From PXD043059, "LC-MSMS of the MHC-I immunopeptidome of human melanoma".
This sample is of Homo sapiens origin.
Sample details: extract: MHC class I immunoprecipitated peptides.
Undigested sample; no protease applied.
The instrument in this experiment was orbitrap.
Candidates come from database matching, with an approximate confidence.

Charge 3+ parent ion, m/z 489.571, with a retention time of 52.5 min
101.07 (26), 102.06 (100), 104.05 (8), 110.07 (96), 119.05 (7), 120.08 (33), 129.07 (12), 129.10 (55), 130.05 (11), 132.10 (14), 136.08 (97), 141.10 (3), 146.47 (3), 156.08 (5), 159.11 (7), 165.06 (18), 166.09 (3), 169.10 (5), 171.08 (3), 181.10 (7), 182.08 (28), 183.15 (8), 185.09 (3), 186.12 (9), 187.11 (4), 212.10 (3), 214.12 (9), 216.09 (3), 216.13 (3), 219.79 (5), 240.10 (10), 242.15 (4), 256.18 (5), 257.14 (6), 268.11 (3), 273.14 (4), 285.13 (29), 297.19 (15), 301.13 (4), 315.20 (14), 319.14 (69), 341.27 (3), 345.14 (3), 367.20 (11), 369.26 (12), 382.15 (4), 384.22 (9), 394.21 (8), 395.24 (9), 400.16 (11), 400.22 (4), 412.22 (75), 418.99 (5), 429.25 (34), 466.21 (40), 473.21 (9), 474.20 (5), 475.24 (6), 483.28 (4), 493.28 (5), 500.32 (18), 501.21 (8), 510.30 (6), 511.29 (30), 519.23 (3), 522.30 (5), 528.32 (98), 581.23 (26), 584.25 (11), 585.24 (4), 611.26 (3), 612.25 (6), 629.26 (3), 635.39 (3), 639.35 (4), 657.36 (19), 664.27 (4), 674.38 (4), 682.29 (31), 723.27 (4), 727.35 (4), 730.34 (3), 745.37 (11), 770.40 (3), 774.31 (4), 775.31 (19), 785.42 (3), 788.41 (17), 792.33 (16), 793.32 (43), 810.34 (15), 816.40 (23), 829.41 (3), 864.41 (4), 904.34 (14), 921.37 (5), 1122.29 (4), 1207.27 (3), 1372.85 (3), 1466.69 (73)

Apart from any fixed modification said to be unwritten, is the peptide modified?
No.

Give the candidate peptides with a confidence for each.
KSVNVEQTDFHY
Certainty: 99%

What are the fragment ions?
102.06 immonium E, 110.07 immonium H, 120.08 immonium F, 136.08 immonium Y, 159.11 internal-SV-CO, 169.10 internal-SV-H2O, 182.08 y1, 186.12 internal-VN-CO, 187.11 internal-SV, 214.12 internal-VN, 216.13 b2, 257.14 internal-FH-CO, 285.13 internal-FH, 297.19 b3-H2O, 315.20 b3, 319.14 y2, 400.16 internal-DFH, 400.22 internal-SVNV, 412.22 b4-NH3, 429.25 b4, 466.21 y3, 500.32 a5, 501.21 internal-TDFH, 510.30 b5-H2O, 511.29 b5-NH3, 528.32 b5, 581.23 y4, 639.35 b6-H2O, 657.36 b6, 664.27 y5-H2O, 682.29 y5, 785.42 b7, 792.33 y6-H2O, 793.32 y6-NH3, 810.34 y6, 921.37 y7-H2O, 1466.69 prec

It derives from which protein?
ATP-dependent DNA/RNA helicase DHX36 (DHX36, Q9H2U1), residues 872 to 883.

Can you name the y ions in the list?
y1, y2, y3, y4, y5 and y6.